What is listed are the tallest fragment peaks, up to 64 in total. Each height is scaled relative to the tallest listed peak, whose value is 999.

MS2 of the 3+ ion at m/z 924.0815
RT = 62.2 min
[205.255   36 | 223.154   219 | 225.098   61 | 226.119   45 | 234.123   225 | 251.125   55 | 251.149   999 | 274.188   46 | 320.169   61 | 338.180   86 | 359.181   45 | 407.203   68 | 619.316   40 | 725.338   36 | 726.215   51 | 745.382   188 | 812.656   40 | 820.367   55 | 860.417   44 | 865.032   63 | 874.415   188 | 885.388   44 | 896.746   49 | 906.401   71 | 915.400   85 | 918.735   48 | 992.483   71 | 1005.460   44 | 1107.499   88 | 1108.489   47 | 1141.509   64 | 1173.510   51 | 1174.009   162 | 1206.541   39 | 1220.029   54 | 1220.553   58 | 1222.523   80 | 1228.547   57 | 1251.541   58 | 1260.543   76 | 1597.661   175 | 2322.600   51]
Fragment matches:
223.154 a2+
225.098 int. HS
226.119 int. PQ
251.149 b2+
320.169 b3-H2O+
338.180 b3+
359.181 y5-NH3++
407.203 b4-H2O+
906.401 b9-NH3+
915.400 y16-H2O++
992.483 y9+
1107.499 y10+
1141.509 y21-CH4SO++
1173.510 y21++
1222.523 y11+
1228.547 y23-CH4SO++
1251.541 y23-H2O++
1260.543 y23++
Leading candidate: LHSSPQMAAQHNM[+15.9949]VDDGSGGVEIW[+31.9898]R 25%; else LHSSPQM[+15.9949]AAQHNMVDDGSGGVEIW[+31.9898]R 15%; else none of these 60%
Neutral mass: 2769.223 Da

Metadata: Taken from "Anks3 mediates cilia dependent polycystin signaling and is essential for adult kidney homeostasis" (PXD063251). The specimen is from Mus musculus. Conditions of this sample: strain: Pkd1 flox/flox; Pax8rtTA; TetOCre; material: primary kidney cell culture; extract: anti-Anks3 immunoprecipitate, 75 kDa gel band. The proteins underwent trypsin digestion. Measured on Q Exactive Plus.